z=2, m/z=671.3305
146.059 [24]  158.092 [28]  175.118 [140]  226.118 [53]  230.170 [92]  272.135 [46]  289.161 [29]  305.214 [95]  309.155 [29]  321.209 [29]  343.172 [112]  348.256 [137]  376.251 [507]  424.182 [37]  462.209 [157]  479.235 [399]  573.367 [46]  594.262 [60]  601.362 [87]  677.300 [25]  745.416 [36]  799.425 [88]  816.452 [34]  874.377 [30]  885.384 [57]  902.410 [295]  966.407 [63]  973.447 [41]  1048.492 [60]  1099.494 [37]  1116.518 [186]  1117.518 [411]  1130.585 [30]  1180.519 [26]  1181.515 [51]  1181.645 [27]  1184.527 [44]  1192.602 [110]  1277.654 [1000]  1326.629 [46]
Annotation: {"175.12": "y(1) +R", "289.16": "y(2) +N", "479.24": "y(3) +W[Trp->Kynurenin]", "594.26": "y(4) +D", "966.41": "y(7) +PQM[Oxidation]", "376.25": "b(1) +[TMTpro]-A", "601.36": "b(3) +PQ", "158.09": "y(1)-NH3", "272.14": "y(2)-NH3", "462.21": "y(3)-NH3", "677.30": "y(5)-CH4SO", "902.41": "y(7)-CH4SO", "799.43": "b(5)-CH4SO", "348.26": "a(1)", "573.37": "a(3)", "305.21": "cleaved tag"}
Peptide call: [TMTpro]-APQM[Oxidation]DW[Trp->Kynurenin]NR
Confidence: highly likely
Molecular formula: C50[13C]7H89N15[15N]2O18S
Calculated monoisotopic mass: 1340.6468 Da
Precursor error: -0.2 ppm
Bonds covered: 6 of 7
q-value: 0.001
Source protein: Na(+)/H(+) exchange regulatory cofactor NHE-RF2 (Nherf2, Q9JHL1)
Protein positions: 322-329
Protein's organism: Mus musculus

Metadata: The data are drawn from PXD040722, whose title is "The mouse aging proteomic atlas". Source species: Mus musculus. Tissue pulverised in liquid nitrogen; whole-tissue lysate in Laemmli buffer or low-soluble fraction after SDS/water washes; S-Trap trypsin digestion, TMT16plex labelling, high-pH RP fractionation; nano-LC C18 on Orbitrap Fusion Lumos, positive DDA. Sample details: strain: C57BL/6J; genotype: wild type; mixed in run: ages 6, 15, 24 and 30 months. Digestion was done with trypsin. Mass spectrometer used: Orbitrap Fusion Lumos.